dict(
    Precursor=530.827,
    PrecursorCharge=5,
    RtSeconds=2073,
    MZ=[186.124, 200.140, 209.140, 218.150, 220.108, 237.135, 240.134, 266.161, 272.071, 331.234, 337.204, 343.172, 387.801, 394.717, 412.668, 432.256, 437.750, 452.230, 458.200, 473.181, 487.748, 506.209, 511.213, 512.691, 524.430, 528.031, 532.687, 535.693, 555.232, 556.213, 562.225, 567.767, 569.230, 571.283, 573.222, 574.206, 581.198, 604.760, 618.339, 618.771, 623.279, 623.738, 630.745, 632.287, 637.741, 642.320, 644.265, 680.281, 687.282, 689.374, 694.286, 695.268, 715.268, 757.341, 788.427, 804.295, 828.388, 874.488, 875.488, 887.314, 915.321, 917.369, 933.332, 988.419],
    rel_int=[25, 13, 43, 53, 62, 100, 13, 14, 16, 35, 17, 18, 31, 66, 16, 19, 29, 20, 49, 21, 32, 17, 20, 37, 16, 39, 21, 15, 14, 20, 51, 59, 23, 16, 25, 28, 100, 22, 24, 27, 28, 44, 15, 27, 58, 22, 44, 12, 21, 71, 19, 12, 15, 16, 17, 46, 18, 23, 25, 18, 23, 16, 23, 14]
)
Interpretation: VHKEC(cam)C(cam)HGDLLEC(cam)ADDRADLAK and a calcium ion in place of two protons (+37.947 Da), position not fixed by the fragments
Reliability: fairly high
Source protein: Albumin (ALB, P02769)
Residues: 264-285
Protein's organism: Bos taurus
Precursor neutral mass: 2649.099 Da
Assigned peaks: 218.150 [y2+], 331.234 [y3+], 337.204 [y6++], 788.427 [y7+], 394.717 [y7++], 452.230 [y8++], 487.748 [y9++], 567.767 [y10++], 632.287 [y11++], 237.135 [b2+], 581.198 [b9++], 387.801 [b9+++], 637.741 [b10++], 694.286 [b11++], 506.209 [b12+++], 200.140 [y2-H2O+], 623.279 [y11-H2O++], 209.140 [a2+], 343.172 [int(DRA)], 458.200 [int(ADDR)]

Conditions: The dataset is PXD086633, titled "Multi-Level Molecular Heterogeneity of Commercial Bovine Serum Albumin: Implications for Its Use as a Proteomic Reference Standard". Species of origin: Bos taurus. Sample details: material: commercial serum albumin preparation; commercial source: Merck-Sigma; extract: reduced, carbamidomethylated, trypsin digest. Digested with trypsin. Instrument: Q Exactive, HCD.